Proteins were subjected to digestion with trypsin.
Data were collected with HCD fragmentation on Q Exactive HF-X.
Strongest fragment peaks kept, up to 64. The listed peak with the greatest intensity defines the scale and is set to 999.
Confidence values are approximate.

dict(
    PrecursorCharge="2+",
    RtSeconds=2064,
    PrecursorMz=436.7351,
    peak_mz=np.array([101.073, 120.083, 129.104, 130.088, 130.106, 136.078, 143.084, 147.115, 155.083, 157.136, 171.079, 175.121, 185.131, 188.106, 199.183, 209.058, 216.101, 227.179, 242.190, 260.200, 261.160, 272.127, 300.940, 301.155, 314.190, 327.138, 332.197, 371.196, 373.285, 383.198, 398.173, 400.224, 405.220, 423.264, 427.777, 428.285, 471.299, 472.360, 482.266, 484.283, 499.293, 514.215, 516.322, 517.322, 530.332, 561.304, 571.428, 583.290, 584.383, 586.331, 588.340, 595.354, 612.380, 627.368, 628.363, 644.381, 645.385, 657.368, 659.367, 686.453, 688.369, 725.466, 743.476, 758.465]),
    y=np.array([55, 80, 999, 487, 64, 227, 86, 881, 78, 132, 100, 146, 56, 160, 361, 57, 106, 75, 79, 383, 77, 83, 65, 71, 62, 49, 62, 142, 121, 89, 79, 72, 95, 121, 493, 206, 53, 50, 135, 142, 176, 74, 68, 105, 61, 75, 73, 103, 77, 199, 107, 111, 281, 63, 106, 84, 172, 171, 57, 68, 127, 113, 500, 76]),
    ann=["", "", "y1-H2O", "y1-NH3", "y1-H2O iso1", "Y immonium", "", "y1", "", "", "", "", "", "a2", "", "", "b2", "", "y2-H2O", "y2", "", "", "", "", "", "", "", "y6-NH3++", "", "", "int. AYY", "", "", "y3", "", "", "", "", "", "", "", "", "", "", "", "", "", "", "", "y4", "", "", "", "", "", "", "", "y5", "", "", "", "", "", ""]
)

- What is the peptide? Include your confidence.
  #1 NTAYYLK [fairly high, 95%]
Likely also present: KGDVVLLK, charge 2, m/z 436.29; its peaks: 301.155 (b3), 373.285 (y3), 400.224 (b4), 499.293 (b5), 571.428 (y5), 612.380 (b6), 686.453 (y6), 725.466 (b7), 743.476 (y7)